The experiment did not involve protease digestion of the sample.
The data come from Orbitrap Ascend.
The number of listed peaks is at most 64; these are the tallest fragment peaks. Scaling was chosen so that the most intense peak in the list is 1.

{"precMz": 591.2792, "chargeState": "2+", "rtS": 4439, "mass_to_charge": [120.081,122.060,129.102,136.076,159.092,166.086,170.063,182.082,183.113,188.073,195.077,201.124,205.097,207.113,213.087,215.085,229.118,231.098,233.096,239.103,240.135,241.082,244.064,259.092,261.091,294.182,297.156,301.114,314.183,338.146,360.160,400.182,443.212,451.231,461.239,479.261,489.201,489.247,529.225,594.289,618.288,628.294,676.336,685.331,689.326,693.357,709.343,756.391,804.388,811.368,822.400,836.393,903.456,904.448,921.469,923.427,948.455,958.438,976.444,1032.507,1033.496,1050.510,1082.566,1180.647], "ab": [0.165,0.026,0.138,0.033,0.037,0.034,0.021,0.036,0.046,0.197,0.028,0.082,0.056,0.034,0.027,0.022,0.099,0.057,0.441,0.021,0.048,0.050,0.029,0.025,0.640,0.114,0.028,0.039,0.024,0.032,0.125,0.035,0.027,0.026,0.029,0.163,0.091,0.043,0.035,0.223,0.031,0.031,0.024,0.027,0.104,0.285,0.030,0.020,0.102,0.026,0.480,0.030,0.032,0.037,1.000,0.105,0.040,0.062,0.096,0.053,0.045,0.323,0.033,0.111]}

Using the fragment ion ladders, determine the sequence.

The neutral mass is 1180.544 Da for the 2+ precursor at m/z 591.2792.

y ladder from the C-terminus, baseline water + proton = 19.018:
y1 166.086: +147.068 = F
y2 294.182: +128.096 = K
y4 479.261: +185.079 = a gap that may be A + N, or G + Q (this step gives no order)
y5 594.289: +115.028 = D
y6 693.357: +99.068 = V
y7 822.400: +129.043 = E
y8 921.469: +99.069 = V
y9 1050.510: +129.041 = E
Delta (MH+ - last y): 131.04 = M

From a start of one proton (1.007), the b ions read from the N-terminal end:
b2 261.091: +260.084 = a gap that may be E + M (this step gives no order)
b3 360.160: +99.069 = V
b4 489.201: +129.041 = E

That gives MEVEVD[gap 185.079]KF; these steps do not settle the rest.

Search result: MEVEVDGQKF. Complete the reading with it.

GQ weighs 185.080, for the gap of 185.079.
Its calculated mass is 1180.543 Da, and the precursor gives 1180.544.

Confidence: confident, 99%
Labelled peaks:
imm(F) 120.081
y1 166.086
internal-EV-28 201.124
internal-EV 229.118
a2 233.096
b2 261.091
y2 294.182
internal-DGQ 301.114
internal-GQK 314.183
b3 360.160
internal-VDGQ 400.182
internal-VEVD 443.212
y8^2 461.239
y4 479.261
b4 489.201
y5 594.289
y6-17 676.336
y6 693.357
y7-18 804.388
y7 822.400
y8-18 903.456
y8-17 904.448
y8 921.469
y9-18 1032.507
y9 1050.510
Probably mixed in: EESFAEHLGY, charge 2, m/z 591.26; its peaks: y1 182.082, y2 239.103, b2 259.092, y4 489.247, y5 618.288, y6 689.326, y7 836.393, y8 923.427